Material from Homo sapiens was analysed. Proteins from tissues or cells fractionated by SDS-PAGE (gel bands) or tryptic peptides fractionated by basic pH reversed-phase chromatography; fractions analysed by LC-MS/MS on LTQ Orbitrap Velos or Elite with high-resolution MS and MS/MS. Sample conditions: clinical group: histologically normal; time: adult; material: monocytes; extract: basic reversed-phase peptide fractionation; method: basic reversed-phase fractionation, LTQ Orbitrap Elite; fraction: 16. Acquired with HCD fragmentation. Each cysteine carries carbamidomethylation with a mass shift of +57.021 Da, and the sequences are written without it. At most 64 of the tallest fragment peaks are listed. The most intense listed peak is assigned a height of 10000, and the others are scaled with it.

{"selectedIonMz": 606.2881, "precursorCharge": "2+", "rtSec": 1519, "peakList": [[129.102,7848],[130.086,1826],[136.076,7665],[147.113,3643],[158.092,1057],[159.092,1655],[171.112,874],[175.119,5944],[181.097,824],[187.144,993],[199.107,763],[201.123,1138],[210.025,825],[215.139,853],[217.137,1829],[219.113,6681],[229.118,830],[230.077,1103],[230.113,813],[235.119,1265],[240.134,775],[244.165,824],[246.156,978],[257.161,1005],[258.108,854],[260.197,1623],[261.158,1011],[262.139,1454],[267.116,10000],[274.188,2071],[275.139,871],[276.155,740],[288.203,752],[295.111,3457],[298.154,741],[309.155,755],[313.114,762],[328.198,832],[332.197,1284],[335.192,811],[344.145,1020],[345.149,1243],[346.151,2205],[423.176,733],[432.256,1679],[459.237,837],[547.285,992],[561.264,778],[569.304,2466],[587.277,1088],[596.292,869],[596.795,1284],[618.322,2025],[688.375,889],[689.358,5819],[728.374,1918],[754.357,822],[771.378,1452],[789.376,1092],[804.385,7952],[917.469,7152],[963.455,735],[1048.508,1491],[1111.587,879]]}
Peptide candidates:
- YMIDAADREK	99%
Mods: none
Chemical formula: C51H82N14O18S
Error: -2.9 ppm
Matched intensity: 52%
Cleavages seen: 9 of 9
Protein: ADP-ribosylation factor-like protein 8B (ARL8B, Q9NVJ2)
Residues: 94-103
Order not shown by the fragments: none
Labelled peaks: 129.102: y1-H2O, 130.086: y1-NH3, 136.076: imm. Y, 147.113: y1, 201.123: internal ID-CO, 229.118: internal ID, 258.108: internal DAA, 267.116: a2, 276.155: y2, 295.111: b2, 432.256: y3, 459.237: y8 2+, 547.285: y4, 618.322: y5, 689.358: y6, 804.385: y7, 917.469: y8, 1048.508: y9